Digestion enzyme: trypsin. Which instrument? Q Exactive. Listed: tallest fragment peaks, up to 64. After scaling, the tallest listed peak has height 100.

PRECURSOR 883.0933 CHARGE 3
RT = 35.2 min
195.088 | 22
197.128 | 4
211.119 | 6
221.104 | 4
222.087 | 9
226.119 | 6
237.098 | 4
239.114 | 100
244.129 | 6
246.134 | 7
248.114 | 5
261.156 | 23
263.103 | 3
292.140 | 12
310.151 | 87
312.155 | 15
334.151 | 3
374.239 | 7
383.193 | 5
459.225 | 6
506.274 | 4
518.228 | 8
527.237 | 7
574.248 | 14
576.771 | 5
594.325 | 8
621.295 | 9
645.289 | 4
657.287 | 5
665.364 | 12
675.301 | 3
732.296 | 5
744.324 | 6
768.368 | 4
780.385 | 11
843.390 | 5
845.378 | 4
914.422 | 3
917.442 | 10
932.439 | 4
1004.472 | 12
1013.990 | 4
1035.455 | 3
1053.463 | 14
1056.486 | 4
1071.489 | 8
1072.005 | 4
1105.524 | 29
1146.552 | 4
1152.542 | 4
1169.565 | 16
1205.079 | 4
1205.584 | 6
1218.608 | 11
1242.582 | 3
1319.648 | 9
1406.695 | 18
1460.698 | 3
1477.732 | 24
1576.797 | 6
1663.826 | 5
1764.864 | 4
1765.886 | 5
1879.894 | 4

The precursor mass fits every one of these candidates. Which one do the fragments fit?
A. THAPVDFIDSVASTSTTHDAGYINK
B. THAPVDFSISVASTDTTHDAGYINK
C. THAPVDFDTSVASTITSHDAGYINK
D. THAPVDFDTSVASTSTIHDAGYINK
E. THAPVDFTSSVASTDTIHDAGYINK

The answer is C. How many b and y ions match? 17 for A, 17 for B, 26 for C, 24 for D and 17 for E.

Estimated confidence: 0.99
Assigned peaks: {"b2": 239.114, "b3": 310.151, "y10": 1105.524, "y14": 1477.732, "y2": 261.156, "y13": 1406.695, "y22^2": 1169.565, "internal PVD": 312.155, "internal PVDFD": 574.248, "b10-H2O": 1053.463, "y9": 1004.472, "y6": 665.364, "b3-H2O": 292.140, "y7": 780.385, "y11": 1218.608, "y8": 917.442, "b6": 621.295, "y12": 1319.648, "y5": 594.325, "b10": 1071.489, "b10-H2O^2": 527.237, "y3": 374.239, "y8^2": 459.225, "y23^2 isotope": 1205.584, "y2-NH3": 244.129, "y15": 1576.797, "a2": 211.119, "b11-H2O^2": 576.771, "internal APVD": 383.193, "y16": 1663.826, "internal PV": 197.128, "b7": 768.368, "b5": 506.274, "b11-H2O": 1152.542, "b2-H2O": 221.104, "y17": 1764.864, "y19^2": 1013.990, "y18": 1879.894, "y23^2": 1205.079, "internal PVDFDT": 675.301, "b24-NH3^2": 1242.582, "internal DF": 263.103, "y14-NH3": 1460.698}